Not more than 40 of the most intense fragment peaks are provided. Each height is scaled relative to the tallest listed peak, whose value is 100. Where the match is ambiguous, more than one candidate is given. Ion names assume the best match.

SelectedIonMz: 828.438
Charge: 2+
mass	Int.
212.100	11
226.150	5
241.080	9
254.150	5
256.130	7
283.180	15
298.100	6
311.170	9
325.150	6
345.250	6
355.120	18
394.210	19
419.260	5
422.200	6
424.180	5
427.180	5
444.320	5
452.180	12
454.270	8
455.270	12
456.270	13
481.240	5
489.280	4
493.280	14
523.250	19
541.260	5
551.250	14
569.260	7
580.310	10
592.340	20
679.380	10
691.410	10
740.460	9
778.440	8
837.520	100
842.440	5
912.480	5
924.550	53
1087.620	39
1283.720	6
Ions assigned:
- 837.52: y(8)
- 924.55: y(9)
- 1087.62: y(10)
- 394.21: internal PPAQ
- 355.12: b(4)-H2O
- 551.25: b(6)-H2O
- 493.28: internal PPAQV
- 452.18: b(5)-H2O
- 740.46: y(7)
- 241.08: b(2)-H2O
- 311.17: internal GGPV
- 454.27: y(9)-NH3(2+)
- 569.26: b(6)
- 298.10: b(3)-H2O
- 1283.72: y(12)
- 345.25: y(3)
- 541.26: a(6)
- 419.26: y(8)(2+)
- 444.32: y(4)
- 254.15: internal GPV
Candidate: EEGGPVYSPPAQVVVK
Estimated confidence: fairly confident, 90%
Formula: C75H118N18O24 | Calculated monoisotopic mass: 1654.8566 Da | Matched intensity: 66% | Bond coverage: 7 of 15 | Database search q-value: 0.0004 | Protein: Mitochondrial proton/calcium exchanger protein (Letm1, Q5XIN6) | Location: 134-149 | Taxon: Rattus norvegicus | Precursor neutral mass: 1654.861 Da

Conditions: Sample origin: Rattus norvegicus. Primary rat hepatocyte proteins digested and analysed by LC-MS/MS on a Q Exactive HF-X to identify 3-OH-NBP-modified Cys, Lys and Ser sites. The digesting enzyme was trypsin. Data were collected on Q Exactive HF-X.